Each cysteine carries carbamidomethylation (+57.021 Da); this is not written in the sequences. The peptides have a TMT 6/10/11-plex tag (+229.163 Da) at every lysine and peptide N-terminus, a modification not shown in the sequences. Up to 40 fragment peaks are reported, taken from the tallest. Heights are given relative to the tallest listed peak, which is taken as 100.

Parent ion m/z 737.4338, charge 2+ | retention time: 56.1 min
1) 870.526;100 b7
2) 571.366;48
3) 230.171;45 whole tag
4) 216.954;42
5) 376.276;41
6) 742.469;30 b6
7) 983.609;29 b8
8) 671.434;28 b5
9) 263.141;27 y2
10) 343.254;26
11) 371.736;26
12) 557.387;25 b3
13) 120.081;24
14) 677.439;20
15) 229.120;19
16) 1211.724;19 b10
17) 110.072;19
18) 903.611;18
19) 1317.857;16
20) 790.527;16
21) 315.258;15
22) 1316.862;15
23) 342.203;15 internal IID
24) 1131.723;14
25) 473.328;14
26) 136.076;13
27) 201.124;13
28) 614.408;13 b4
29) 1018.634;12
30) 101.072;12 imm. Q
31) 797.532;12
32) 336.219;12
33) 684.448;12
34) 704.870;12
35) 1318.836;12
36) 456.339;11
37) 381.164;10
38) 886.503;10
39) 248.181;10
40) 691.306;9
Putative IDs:
1) TIIGGAQIIDLM	very high
Mass error: +3.7 ppm | Share of listed intensity explained: 40% | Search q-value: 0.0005 | Protein match: Selenocysteine-specific elongation factor (Eefsec, A0A8I6AN39) | Neutral mass: 1472.853 Da | Order taken from the database: T1-I3, I9-D10, L11-M12

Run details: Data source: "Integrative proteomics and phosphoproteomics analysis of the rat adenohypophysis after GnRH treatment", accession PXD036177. Sample organism: Rattus norvegicus. Recorded for this sample: material: adenohypophysis; multiplexed conditions: negative control and GnRH (gonadorelin) treated. The protein sample was treated with trypsin for digestion. Acquisition: HCD on Q Exactive HF.